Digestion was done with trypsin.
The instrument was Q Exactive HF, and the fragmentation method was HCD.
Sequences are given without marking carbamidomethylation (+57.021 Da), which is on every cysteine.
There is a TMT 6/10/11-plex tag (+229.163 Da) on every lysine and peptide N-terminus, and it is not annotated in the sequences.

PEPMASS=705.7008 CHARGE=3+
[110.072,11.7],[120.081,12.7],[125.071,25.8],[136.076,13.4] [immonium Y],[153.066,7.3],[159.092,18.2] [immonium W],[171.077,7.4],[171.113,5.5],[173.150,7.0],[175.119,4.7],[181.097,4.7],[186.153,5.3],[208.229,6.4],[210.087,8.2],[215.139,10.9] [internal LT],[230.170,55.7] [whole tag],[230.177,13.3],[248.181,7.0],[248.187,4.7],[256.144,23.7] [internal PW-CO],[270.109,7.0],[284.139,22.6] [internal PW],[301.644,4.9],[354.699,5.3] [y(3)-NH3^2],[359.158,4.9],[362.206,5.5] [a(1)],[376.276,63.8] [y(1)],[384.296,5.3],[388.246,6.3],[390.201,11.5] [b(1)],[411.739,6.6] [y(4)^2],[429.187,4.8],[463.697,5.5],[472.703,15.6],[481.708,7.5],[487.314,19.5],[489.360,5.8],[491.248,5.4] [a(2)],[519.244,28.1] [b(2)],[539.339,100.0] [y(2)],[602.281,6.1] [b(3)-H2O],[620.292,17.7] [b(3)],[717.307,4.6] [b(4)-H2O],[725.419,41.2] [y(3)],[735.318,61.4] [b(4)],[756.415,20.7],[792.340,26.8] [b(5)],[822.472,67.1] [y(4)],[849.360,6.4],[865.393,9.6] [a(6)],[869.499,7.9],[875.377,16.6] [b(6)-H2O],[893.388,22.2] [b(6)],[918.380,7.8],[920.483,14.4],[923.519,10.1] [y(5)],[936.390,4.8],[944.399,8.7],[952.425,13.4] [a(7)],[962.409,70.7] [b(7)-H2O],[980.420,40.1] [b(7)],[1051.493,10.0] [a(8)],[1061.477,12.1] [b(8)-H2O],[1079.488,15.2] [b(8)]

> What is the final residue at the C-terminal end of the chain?
K, that is, lysine.

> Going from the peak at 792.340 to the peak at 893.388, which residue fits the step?
The peaks are 101.048 apart, matching threonine (T) with residue mass 101.048.

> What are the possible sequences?
CETDGTSVLTPWYK [0.99]

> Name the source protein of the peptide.
Nuclear cap-binding protein subunit 1 (NCBP1, Q09161), residues 728 to 741.

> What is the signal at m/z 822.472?
Peak m/z 822.472 -> y(4): the last 4 residues (PWYK), charge 1+.